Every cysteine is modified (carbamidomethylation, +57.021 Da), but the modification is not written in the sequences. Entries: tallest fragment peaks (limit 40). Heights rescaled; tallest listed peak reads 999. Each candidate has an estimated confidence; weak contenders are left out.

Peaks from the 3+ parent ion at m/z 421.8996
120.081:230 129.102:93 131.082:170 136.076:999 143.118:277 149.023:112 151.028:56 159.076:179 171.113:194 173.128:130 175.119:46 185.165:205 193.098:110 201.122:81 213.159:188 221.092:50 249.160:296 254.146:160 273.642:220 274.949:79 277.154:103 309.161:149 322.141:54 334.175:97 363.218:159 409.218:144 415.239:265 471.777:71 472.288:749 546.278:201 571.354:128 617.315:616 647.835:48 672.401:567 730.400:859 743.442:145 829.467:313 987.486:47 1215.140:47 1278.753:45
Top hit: TGYIVLAHFSR, probability 0.99
Theoretical neutral mass: 1262.6772 Da
Precursor error: -0.1 ppm
Share of listed intensity explained: 64%
Bond coverage: 8 of 10
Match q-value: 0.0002
Peak assignments: 120.081 -> imm. F, 131.082 -> a2, 136.076 -> imm. Y, 159.076 -> b2, 175.119 -> y1, 185.165 -> int(IV-CO), 193.098 -> int(GY-CO), 213.159 -> int(IV), 221.092 -> int(GY), 249.160 -> int(YI-CO), 273.642 -> y4^2+, 277.154 -> int(YI), 309.161 -> y5^2+, 322.141 -> b3, 334.175 -> int(GYI), 409.218 -> y3, 415.239 -> y7^2+, 471.777 -> y8^2+, 546.278 -> y4, 617.315 -> y5, 730.400 -> y6, 829.467 -> y7

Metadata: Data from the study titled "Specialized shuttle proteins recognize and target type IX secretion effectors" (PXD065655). Species sampled: Flavobacterium johnsoniae. Conditions of this sample: strain: CJ1827 (streptomycin-resistant derivative of ATCC 17061); material: cell lysate; medium: Casitone Yeast Extract (CYE); extract: anti-GFP co-immunoprecipitation after DSSO cross-linking. The proteins underwent trypsin digestion. Spectra were acquired on Q Exactive Plus. The software merged each recognised isotope cluster into one peak at charge 1.